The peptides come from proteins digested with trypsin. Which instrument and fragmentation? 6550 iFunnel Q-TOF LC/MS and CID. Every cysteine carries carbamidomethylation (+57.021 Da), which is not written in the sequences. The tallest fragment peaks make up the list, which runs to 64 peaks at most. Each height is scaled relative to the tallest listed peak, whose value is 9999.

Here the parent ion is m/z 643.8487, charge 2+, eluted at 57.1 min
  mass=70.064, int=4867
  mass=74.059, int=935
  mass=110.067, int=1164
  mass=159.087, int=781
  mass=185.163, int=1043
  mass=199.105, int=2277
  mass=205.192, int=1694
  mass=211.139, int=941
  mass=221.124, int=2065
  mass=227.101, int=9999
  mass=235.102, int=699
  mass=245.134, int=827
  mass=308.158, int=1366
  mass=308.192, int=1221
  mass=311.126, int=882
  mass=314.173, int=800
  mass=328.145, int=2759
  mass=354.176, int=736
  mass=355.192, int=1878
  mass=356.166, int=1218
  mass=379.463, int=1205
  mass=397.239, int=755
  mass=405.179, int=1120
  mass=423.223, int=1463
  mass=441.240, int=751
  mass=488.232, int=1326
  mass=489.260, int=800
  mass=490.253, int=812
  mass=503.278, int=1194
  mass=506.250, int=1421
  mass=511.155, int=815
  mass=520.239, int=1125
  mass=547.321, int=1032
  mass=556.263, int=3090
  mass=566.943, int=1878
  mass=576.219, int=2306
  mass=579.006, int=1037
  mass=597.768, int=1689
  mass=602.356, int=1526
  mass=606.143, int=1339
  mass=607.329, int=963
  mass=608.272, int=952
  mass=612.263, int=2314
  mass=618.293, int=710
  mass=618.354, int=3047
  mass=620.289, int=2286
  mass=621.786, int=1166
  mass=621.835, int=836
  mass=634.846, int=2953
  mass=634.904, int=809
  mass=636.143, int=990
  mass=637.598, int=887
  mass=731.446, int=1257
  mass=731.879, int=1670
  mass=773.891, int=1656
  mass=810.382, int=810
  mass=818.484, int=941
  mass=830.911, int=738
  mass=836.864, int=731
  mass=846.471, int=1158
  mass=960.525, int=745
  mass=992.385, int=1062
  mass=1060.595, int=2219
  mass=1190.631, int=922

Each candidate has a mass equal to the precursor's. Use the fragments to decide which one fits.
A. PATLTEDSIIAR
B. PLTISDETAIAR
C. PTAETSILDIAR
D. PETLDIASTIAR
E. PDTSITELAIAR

Choice D (PETLDIASTIAR).

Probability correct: 0.99
Fragment assignments: y5 at 547.321 | y6 at 618.354 | y7 at 731.446 | y8 at 846.471 | y10 at 1060.595 | b2 at 227.101 | b3 at 328.145 | b4 at 441.240 | b5 at 556.263 | b4-H2O at 423.223 | a2 at 199.105 | prec-H2O++ at 634.846 | immonium P at 70.064 | immonium T at 74.059